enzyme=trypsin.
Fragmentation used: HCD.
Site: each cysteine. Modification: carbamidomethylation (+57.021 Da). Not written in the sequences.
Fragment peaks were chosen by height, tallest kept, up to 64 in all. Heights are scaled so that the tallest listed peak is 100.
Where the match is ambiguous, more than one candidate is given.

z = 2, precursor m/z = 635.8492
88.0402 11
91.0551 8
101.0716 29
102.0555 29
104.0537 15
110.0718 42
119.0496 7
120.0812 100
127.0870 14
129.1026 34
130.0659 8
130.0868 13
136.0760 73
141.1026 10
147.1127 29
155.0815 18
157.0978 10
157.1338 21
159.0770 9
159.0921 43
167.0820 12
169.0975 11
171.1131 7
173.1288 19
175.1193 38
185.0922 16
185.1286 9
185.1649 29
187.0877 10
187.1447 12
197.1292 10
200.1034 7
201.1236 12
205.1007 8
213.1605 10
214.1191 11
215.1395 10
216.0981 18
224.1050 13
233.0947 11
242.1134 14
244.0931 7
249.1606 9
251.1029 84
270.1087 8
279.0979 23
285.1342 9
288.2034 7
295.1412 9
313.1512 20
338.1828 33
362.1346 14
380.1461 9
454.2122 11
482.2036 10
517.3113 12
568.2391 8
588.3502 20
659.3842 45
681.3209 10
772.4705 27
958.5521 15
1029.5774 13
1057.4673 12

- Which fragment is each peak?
  y1 at 175.1193 | y5 at 517.3113 | y6 at 588.3502 | y7 at 659.3842 | y8 at 772.4705 | y9 at 958.5521 | y10 at 1029.5774 | b1 at 155.0815 | b2 at 242.1134 | b3 at 313.1512 | b2-H2O at 224.1050 | b3-H2O at 295.1412 | b4-NH3 at 482.2036 | a1 at 127.0870 | a2 at 214.1191 | int AAG at 200.1034 | int AGS at 216.0981 | Imm-Q at 101.0716 | Imm-W at 159.0921

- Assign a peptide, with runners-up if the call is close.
  #1 [Delta:H(2)C(2)]-QSAWLAAGSVVR, probable, 90%

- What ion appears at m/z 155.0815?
  The m/z 155.0815 peak is b1, meaning the first residue (Q), charge 1+.

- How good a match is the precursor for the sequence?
  Error in ppm: +0.7 (calculated m/z 635.8488).

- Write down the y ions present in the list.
  y1, y5, y6, y7, y8, y9 and y10.